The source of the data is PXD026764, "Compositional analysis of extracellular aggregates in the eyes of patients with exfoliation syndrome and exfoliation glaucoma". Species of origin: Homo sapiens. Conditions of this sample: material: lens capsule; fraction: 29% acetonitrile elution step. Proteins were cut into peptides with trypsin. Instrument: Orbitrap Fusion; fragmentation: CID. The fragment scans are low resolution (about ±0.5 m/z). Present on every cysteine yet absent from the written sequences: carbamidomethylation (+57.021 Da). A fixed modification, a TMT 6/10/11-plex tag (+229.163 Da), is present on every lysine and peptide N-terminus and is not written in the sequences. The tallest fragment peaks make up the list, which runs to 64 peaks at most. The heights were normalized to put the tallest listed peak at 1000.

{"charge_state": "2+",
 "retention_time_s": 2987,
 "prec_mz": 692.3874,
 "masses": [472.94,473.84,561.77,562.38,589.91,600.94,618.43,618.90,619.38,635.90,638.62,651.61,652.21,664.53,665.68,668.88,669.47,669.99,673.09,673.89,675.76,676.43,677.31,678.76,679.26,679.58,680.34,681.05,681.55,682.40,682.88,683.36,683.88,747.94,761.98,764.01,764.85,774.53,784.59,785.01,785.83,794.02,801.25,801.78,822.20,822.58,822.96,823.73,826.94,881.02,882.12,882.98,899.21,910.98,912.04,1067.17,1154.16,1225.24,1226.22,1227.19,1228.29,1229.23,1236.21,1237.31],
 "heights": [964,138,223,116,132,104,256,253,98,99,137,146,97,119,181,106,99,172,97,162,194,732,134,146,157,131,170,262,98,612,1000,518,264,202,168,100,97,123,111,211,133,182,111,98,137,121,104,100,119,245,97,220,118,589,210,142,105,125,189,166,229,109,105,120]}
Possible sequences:
  SWSTGYPK [probable, 90%]
Mods: only the fixed ones
Formula: C59[13C]8H100N12[15N]2O17
Calculated mass: 1382.7600 Da
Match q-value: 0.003
Protein's organism: Homo sapiens
Neutral mass: 1382.760 Da
Labelled peaks: 472.94: y2, 635.90: y3, 794.02: y5, 881.02: y6, 1067.17: y7, 589.91: b3, 747.94: b5, 910.98: b6, 473.84: y2 M+1, 882.12: y6 M+1, 912.04: b6 M+1